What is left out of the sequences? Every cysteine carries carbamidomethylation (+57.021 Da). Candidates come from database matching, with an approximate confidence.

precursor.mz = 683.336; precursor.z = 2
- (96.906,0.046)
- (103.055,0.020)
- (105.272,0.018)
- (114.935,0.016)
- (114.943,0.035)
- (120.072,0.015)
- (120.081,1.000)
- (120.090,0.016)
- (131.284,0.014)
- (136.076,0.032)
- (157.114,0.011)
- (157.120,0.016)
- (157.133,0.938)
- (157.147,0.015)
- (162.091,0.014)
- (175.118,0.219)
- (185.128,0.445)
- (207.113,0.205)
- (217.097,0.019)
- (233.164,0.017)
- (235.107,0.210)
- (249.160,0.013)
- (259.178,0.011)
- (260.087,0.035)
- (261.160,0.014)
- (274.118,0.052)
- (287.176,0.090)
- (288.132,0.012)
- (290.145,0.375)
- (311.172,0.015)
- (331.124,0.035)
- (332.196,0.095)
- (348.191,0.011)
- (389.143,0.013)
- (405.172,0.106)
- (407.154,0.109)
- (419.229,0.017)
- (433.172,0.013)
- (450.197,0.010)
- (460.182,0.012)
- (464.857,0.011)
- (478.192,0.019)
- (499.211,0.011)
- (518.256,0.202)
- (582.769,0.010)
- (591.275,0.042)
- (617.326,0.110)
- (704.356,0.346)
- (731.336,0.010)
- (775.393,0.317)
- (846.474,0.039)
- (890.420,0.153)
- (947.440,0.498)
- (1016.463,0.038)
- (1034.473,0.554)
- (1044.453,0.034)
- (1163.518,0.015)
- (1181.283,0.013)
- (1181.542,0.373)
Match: AIFSGDASVLDDR, 0.99
Mods: none
Elemental formula: C58H92N16O22
Matched intensity: 91%
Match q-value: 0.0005
Precursor neutral mass: 1364.657 Da
Specificity: one end was not made by the enzyme
Residues the ladder does not order: A1-I2
Marked peaks:
- (96.906,0.046) [n/a]
- (103.055,0.020) [n/a]
- (105.272,0.018) [n/a]
- (114.935,0.016) [n/a]
- (114.943,0.035) [n/a]
- (120.072,0.015) [n/a]
- (120.081,1.000) [immonium F]
- (120.090,0.016) [n/a]
- (131.284,0.014) [n/a]
- (136.076,0.032) [n/a]
- (157.114,0.011) [n/a]
- (157.120,0.016) [n/a]
- (157.133,0.938) [a2]
- (157.147,0.015) [n/a]
- (162.091,0.014) [n/a]
- (175.118,0.219) [y1]
- (185.128,0.445) [b2]
- (207.113,0.205) [int(FS-CO)]
- (217.097,0.019) [int(FS-H2O)]
- (233.164,0.017) [int(IF-CO)]
- (235.107,0.210) [int(FS)]
- (249.160,0.013) [n/a]
- (259.178,0.011) [n/a]
- (260.087,0.035) [int(SGD)]
- (261.160,0.014) [int(IF)]
- (274.118,0.052) [n/a]
- (287.176,0.090) [n/a]
- (288.132,0.012) [n/a]
- (290.145,0.375) [y2]
- (311.172,0.015) [n/a]
- (331.124,0.035) [int(SGDA)]
- (332.196,0.095) [b3]
- (348.191,0.011) [int(IFS)]
- (389.143,0.013) [n/a]
- (405.172,0.106) [y3]
- (407.154,0.109) [int(FSGD)]
- (419.229,0.017) [b4]
- (433.172,0.013) [n/a]
- (450.197,0.010) [n/a]
- (460.182,0.012) [n/a]
- (464.857,0.011) [n/a]
- (478.192,0.019) [n/a]
- (499.211,0.011) [n/a]
- (518.256,0.202) [y4]
- (582.769,0.010) [n/a]
- (591.275,0.042) [b6]
- (617.326,0.110) [y5]
- (704.356,0.346) [y6]
- (731.336,0.010) [b8-H2O]
- (775.393,0.317) [y7]
- (846.474,0.039) [n/a]
- (890.420,0.153) [y8]
- (947.440,0.498) [y9]
- (1016.463,0.038) [y10-H2O]
- (1034.473,0.554) [y10]
- (1044.453,0.034) [n/a]
- (1163.518,0.015) [n/a]
- (1181.283,0.013) [n/a]
- (1181.542,0.373) [y11]

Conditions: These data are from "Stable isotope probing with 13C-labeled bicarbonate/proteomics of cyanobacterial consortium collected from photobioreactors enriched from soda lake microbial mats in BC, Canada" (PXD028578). The sample was obtained from Phormidium sp. OSCR. Conditions of this sample: material: cell pellet; treatment: 13C-bicarbonate (2% 13C); setting: stirred photobioreactor, 16:8 h light:dark. Enzyme used for proteolysis: trypsin. How were the spectra acquired? On Q Exactive, using HCD.